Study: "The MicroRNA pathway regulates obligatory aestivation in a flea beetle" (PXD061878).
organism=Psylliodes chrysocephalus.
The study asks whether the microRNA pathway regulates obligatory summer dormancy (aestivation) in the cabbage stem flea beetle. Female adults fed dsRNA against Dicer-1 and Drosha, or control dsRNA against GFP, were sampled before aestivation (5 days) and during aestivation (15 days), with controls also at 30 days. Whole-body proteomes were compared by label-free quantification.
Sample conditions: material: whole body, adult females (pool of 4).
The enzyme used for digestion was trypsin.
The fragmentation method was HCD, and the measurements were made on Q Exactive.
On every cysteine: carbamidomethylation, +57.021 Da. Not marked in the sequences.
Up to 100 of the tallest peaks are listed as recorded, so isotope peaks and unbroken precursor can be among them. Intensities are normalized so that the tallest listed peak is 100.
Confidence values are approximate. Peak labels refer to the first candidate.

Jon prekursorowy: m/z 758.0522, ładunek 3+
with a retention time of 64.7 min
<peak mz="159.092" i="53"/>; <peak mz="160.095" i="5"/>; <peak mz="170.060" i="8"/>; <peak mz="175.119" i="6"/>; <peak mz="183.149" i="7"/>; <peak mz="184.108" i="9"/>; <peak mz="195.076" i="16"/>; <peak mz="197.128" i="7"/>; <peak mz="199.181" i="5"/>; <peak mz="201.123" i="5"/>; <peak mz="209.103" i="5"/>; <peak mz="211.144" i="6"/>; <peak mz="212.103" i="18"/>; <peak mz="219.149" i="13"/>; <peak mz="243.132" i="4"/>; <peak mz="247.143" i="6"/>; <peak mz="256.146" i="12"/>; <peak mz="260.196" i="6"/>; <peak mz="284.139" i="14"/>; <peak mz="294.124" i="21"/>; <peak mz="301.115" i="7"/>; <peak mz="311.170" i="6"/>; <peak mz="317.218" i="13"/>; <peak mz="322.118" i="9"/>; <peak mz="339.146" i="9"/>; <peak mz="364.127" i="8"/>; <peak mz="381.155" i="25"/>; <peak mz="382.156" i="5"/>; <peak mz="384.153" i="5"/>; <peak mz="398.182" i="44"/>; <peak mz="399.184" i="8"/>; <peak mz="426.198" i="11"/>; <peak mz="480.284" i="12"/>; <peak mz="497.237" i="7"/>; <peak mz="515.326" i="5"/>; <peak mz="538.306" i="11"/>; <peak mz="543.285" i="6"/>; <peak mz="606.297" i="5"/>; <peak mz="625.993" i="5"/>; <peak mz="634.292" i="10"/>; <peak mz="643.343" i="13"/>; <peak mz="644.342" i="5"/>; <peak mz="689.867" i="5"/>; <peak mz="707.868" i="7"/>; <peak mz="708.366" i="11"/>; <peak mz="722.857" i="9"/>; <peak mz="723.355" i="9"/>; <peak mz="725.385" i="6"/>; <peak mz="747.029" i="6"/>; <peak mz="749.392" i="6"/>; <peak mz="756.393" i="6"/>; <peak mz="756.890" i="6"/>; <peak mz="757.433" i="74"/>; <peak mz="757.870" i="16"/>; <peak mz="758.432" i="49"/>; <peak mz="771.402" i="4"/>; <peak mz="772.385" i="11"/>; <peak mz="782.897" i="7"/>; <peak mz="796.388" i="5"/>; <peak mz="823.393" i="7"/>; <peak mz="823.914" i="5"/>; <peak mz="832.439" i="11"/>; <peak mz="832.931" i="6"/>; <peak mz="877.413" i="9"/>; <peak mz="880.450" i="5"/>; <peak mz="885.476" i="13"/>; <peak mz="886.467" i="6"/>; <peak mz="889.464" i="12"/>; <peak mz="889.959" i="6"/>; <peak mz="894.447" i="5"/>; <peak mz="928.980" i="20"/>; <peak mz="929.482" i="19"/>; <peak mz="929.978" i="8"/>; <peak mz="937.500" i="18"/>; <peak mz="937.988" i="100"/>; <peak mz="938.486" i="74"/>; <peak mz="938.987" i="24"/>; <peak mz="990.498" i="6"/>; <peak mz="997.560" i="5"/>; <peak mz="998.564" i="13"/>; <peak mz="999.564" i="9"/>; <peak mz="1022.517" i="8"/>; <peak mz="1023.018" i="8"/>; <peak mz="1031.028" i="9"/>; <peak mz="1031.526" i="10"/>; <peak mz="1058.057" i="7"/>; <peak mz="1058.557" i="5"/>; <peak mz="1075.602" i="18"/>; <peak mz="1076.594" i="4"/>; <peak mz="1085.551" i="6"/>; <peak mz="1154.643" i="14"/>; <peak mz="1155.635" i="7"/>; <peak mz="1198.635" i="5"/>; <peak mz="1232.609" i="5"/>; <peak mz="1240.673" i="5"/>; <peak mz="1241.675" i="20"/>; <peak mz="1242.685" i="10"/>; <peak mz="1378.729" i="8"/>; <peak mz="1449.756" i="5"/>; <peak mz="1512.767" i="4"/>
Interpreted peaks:
m/z 260.196: y2
m/z 317.218: y3
m/z 480.284: y4
m/z 643.343: y5
m/z 772.385: y6
m/z 885.476: y7
m/z 998.564: y8
m/z 1154.643: y10
m/z 1241.675: y11
m/z 1378.729: y12
m/z 689.867: y12 2+
m/z 1449.756: y13
m/z 725.385: y13 2+
m/z 782.897: y14 2+
m/z 832.439: y15 2+
m/z 889.464: y16 2+
m/z 937.988: y17 2+
m/z 1031.028: y18 2+
m/z 212.103: b2
m/z 398.182: b3
m/z 823.914: y15-NH3 2+
m/z 880.450: y16-H2O 2+
m/z 928.980: y17-H2O 2+
m/z 1022.517: y18-NH3 2+
m/z 195.076: b2-NH3
m/z 381.155: b3-NH3
m/z 184.108: a2
m/z 209.103: int AH
m/z 243.132: int LQ(+0.98)
m/z 256.146: int PW-CO
m/z 284.139: int PW
m/z 311.170: int PNV
m/z 384.153: int YYG
m/z 426.198: int PNVD
m/z 497.237: int YYGL
m/z 634.292: int PNVDAH
m/z 159.092: imm(W)
m/z 160.095: imm(W) 13C
m/z 382.156: b3-NH3 13C
m/z 399.184: b3 13C
m/z 644.342: y5 13C
m/z 889.959: y16 2+ 13C
m/z 929.482: y17-H2O 2+ 13C
m/z 929.978: y17-H2O 2+ 13C2
m/z 938.486: y17 2+ 13C
m/z 938.987: y17 2+ 13C2
m/z 999.564: y8 13C
m/z 1023.018: y18-NH3 2+ 13C
m/z 1031.526: y18 2+ 13C
m/z 1242.685: y11 13C
Candidates:
  NPWPNVDAHSGVLLQ(+0.98)YYGLK (very strong, 98%)
PTMs: deamidation on Q15; Theoretical neutral mass: 2271.1324 Da; Precursor error: +1.0 ppm; Intensity explained: 61%; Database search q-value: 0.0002; Precursor neutral mass: 2271.135 Da